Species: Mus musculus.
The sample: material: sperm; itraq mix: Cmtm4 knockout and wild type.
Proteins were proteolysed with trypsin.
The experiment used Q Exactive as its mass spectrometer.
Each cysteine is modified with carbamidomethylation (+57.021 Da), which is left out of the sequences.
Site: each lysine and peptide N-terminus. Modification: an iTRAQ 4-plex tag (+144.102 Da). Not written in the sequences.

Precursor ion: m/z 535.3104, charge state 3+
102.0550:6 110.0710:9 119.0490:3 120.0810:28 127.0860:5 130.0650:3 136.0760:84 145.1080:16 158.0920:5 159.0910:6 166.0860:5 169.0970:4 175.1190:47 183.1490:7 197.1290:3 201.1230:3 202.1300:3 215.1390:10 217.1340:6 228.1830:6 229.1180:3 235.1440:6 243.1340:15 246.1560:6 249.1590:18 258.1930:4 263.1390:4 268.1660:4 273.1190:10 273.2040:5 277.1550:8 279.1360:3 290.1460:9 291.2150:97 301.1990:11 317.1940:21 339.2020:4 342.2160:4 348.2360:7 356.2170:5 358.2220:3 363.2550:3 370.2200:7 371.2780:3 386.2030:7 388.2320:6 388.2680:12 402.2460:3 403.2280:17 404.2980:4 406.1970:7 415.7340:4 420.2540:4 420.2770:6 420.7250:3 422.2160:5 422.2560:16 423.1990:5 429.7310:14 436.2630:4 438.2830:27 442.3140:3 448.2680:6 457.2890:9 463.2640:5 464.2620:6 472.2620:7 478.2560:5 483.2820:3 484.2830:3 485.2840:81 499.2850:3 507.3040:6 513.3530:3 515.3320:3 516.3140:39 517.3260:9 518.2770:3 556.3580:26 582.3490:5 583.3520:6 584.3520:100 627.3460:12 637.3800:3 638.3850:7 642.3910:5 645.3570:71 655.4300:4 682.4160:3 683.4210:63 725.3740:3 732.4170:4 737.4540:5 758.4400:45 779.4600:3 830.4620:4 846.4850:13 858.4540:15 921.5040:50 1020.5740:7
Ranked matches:
- TAPAVVYIEILDR [99%]
PTMs: only the fixed ones; Calculated monoisotopic mass: 1602.9103 Da; Intensity explained: 64%; Organism: Mus musculus; Precursor neutral mass: 1602.909 Da; Residues whose order the peaks leave open: P3-A4
Peak identities:
  584.3520 b5
  136.0760 imm. Y
  485.2840 b4
  645.3570 y5
  683.4210 b6
  921.5040 y7
  175.1190 y1
  758.4400 y6
  516.3140 y4
  556.3580 a5
  317.1940 b2
  249.1590 internal YI-CO
  403.2280 y3
  145.1080 cleaved tag
  243.1340 internal IE
  846.4850 b7
  627.3460 y5-H2O
  215.1390 internal IE-CO
  273.1190 y2-NH3
  290.1460 y2
  457.2890 a4
  277.1550 internal YI
  1020.5740 y8
  386.2030 y3-NH3
  406.1970 internal YIE
  246.1560 b1
  235.1440 internal VY-CO
  102.0550 imm. E
  356.2170 internal IEI
  158.0920 y1-NH3
  263.1390 internal VY
  169.0970 internal AP
  268.1660 internal PAV
  339.2020 internal APAV
  655.4300 a6
  229.1180 internal LD
  499.2850 y4-NH3
  201.1230 internal LD-CO